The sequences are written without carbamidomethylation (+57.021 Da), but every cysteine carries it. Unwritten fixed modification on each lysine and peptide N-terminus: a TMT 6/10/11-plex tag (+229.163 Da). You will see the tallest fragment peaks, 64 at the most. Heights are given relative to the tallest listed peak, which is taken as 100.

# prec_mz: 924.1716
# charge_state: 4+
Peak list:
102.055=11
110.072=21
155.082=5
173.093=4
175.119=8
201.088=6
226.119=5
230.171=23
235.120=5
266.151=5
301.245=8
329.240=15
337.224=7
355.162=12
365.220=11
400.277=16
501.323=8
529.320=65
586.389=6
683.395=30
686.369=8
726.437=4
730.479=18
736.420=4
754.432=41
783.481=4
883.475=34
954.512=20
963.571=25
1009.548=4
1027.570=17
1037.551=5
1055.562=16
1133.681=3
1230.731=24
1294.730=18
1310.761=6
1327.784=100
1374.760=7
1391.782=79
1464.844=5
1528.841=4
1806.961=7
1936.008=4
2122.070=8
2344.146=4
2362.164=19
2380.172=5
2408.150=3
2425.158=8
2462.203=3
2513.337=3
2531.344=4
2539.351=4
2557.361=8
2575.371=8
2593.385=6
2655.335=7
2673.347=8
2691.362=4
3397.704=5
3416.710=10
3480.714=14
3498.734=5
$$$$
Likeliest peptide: VAEPGAEATSS[Phospho]TGEESGS[Phospho]EHPPAVPM[Oxidation]HNKR (confidence 0.15) / VAEPGAEATSS[Phospho]TGEES[Phospho]GSEHPPAVPM[Oxidation]HNKR (confidence 0.15) / VAEPGAEATSSTGEES[Phospho]GS[Phospho]EHPPAVPM[Oxidation]HNKR (confidence 0.10) / VAEPGAEATS[Phospho]S[Phospho]TGEESGSEHPPAVPM[Oxidation]HNKR (confidence 0.10)
These differ only in where the modification sits.
Neutral mass: 3692.657 Da
Fragment annotation, assuming the first:
m/z 102.055: imm. E
m/z 110.072: imm. H
m/z 155.082: int. PG
m/z 173.093: int. AT
m/z 175.119: y1
m/z 201.088: int. AE
m/z 226.119: int. PGA
m/z 230.171: whole tag
m/z 235.120: int. HP
m/z 266.151: int. PPA
m/z 301.245: a1
m/z 329.240: b1
m/z 355.162: int. AEPG
m/z 365.220: int. PPAV
m/z 400.277: b2
m/z 501.323: a3
m/z 529.320: b3
m/z 683.395: b5
m/z 726.437: a6
m/z 736.420: b6-H2O
m/z 754.432: b6
m/z 783.481: y4
m/z 883.475: b7
m/z 954.512: b8
m/z 963.571: y6-CH4SO
m/z 1027.570: y6
m/z 1037.551: b9-H2O
m/z 1055.562: b9
m/z 1133.681: y8-CH4SO
m/z 1230.731: y9-CH4SO
m/z 1294.730: y9
m/z 1327.784: y10-CH4SO
m/z 1374.760: y10-NH3
m/z 1391.782: y10
m/z 1464.844: y11-CH4SO
m/z 1528.841: y11

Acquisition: Species sampled: Homo sapiens. Digestion of the proteins employed trypsin. Data were collected on Q Exactive HF-X. Processing: isotope clusters collapsed and converted to charge 1; other peaks left as measured.